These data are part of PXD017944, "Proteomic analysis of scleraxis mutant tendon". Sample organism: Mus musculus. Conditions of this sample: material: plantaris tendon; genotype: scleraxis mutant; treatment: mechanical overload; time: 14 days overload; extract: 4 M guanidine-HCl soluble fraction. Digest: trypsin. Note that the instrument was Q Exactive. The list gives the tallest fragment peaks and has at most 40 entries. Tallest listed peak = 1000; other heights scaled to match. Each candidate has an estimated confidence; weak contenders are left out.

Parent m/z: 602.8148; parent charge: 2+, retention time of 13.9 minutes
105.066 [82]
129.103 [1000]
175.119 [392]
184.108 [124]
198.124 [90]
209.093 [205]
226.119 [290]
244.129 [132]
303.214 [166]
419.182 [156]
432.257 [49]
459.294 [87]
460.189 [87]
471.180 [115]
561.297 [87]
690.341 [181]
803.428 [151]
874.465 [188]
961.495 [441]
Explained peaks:
  175.12 y1
  226.12 b2-H2O
  244.13 b2
  303.21 y2
  432.26 y3
  561.30 y4
  690.34 y5
  803.43 y6
  874.47 y7
  961.50 y8
Peptide call: DKSALEEEKR
Match confidence: 0.99
PTMs: none | Molecular formula: C49H85N15O20 | Theoretical neutral mass: 1203.6095 Da | Precursor error: +4.6 ppm | Share of listed intensity explained: 52% | Backbone bonds with an ion: 8 of 9 | Order not shown by the fragments: D1-K2